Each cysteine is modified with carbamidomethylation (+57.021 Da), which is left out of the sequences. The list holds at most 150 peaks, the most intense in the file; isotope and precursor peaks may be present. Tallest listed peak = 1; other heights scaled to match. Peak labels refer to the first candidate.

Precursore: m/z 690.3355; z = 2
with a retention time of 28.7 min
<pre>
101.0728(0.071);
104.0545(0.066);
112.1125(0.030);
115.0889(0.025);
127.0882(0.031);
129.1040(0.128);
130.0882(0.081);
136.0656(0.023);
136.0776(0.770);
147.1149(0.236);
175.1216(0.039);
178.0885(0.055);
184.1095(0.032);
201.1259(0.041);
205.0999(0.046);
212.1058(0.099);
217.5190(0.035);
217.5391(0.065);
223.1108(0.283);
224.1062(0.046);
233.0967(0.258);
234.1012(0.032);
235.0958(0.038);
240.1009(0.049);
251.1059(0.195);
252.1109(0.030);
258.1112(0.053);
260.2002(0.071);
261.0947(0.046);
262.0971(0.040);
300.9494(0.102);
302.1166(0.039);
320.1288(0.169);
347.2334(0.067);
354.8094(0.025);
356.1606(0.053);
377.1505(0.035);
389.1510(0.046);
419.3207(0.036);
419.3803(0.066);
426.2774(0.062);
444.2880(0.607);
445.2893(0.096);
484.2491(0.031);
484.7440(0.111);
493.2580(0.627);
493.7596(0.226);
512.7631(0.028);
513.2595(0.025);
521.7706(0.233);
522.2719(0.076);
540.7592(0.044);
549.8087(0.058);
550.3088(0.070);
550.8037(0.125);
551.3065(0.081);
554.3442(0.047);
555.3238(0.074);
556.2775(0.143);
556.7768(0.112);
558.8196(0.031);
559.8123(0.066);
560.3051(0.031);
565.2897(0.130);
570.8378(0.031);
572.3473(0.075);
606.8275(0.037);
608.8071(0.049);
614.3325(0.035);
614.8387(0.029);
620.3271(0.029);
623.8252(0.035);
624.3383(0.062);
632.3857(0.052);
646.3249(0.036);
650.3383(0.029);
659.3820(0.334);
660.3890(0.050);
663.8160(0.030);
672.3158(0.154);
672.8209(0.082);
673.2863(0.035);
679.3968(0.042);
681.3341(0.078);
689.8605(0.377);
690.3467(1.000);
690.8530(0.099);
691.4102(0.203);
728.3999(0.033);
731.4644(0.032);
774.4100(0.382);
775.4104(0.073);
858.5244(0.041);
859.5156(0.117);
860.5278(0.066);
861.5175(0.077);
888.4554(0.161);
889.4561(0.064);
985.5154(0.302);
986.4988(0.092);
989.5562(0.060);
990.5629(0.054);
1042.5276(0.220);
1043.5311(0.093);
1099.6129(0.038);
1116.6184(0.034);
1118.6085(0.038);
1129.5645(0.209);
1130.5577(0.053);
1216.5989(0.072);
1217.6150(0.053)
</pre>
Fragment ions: y1 (147.1149), y2 (260.2002), y3 (347.2334), y4 (444.2880), y5 (572.3473), y6 (659.3820), y7 (774.4100), y8 (888.4554), y9 (985.5154), y9 2+ (493.2580), y10 (1042.5276), y10 2+ (521.7706), y11 (1129.5645), y11 2+ (565.2897), y12 (1216.5989), y12 2+ (608.8071), b2 (251.1059), y1-H2O (129.1040), y1-NH3 (130.0882), y4-H2O (426.2774), y5-NH3 (555.3238), y9-H2O 2+ (484.2491), y9-NH3 2+ (484.7440), y10-H2O 2+ (512.7631), y11-H2O 2+ (556.2775), b2-H2O (233.0967), b3-H2O (320.1288), b4-H2O (377.1505), a2 (223.1108), p-H2O 2+ (681.3341), PN-CO internal (184.1095), SI internal (201.1259), PN internal (212.1058), SGPN internal (356.1606), imm(Q) (101.0728), imm(Y) (136.0776), b2-H2O M+1 (234.1012), b2 M+1 (252.1109), y4 M+1 (445.2893), y9 2+ M+1 (493.7596), y10 2+ M+1 (522.2719), y11-H2O 2+ M+1 (556.7768), y6 M+1 (660.3890), y7 M+1 (775.4104), y8 M+1 (889.4561), y10 M+1 (1043.5311)
Call: YSSGPNN(+0.98)SQPSIK (0.95)
Monoisotopic mass: 1378.6365 Da
Precursor mass error: +14.5 ppm
Explained intensity: 61%
Cleavages seen: 12 of 12
Observed mass: 1378.656 Da
Residues the ladder does not order: none

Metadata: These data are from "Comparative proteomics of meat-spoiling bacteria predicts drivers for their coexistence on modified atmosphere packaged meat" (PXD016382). Recorded for this sample: material: bacterial cells; medium: meat simulation medium; time: exponential growth phase. The proteins underwent trypsin digestion. Data were collected with HCD fragmentation on Q Exactive HF-X.